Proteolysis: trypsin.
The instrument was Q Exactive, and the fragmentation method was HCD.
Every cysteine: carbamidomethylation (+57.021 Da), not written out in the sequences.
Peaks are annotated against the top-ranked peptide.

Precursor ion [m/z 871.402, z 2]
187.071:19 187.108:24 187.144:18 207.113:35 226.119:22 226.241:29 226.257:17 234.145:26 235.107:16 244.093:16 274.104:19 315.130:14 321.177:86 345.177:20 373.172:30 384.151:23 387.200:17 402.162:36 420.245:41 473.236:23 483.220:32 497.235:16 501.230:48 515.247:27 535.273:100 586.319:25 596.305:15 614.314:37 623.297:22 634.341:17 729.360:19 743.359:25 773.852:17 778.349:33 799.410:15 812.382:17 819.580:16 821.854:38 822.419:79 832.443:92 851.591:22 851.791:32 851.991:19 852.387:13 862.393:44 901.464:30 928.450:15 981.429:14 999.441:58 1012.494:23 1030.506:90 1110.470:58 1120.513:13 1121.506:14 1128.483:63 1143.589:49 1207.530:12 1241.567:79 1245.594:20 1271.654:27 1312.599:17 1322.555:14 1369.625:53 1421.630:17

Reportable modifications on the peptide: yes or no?
Yes. What should be reported: phosphorylation on S9.

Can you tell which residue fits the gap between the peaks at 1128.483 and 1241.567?
Here the gap is 113.084, a match for leucine or isoleucine (L/I) with its residue mass of 113.084.

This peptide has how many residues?
The peptide has 17 residues.

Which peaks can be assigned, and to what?
y2	234.145
y3	321.177
y4	420.245
y5	535.273
y6	634.341
y8	832.443
y9	999.441
y10	1128.483
y11	1241.567
y12	1312.599
y13	1369.625
y15++	778.349
b2	187.108
b4	373.172
b6	501.230
b7	614.314
b8	743.359
b12	1207.530
b13	1322.555
b14	1421.630
y9-H3PO4	901.464
y9-H2O	981.429
y10-H3PO4	1030.506
y10-H2O	1110.470
y11-H3PO4	1143.589
y13-H3PO4	1271.654
y15-H3PO4++	729.360
b3-H2O	226.119
b6-H2O	483.220
b7-H2O	596.305
b9-H3PO4	812.382
a4	345.177
a6	473.236
a7	586.319
p-H2O++	862.393
internal-GE	187.071
internal-GEG	244.093
internal-SGE	274.104
internal-GEGA	315.130

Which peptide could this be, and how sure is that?
VSGEGAIES[Phospho]PTVDVSSK
Match confidence: 0.98
Not ruled out: none in contention

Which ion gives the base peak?
m/z 535.273 is y5: the last 5 residues (DVSSK), charge 1+.

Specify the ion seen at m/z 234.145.
The peak at m/z 234.145 is y2: the last 2 residues (SK), charge 1+.

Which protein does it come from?
UDP-D-apiose/UDP-D-xylose synthase 1 (AXS1, Q9ZUY6), residues 312 to 328; it is shared, with other genes numbering 1.

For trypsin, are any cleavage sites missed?
The peptide contains none.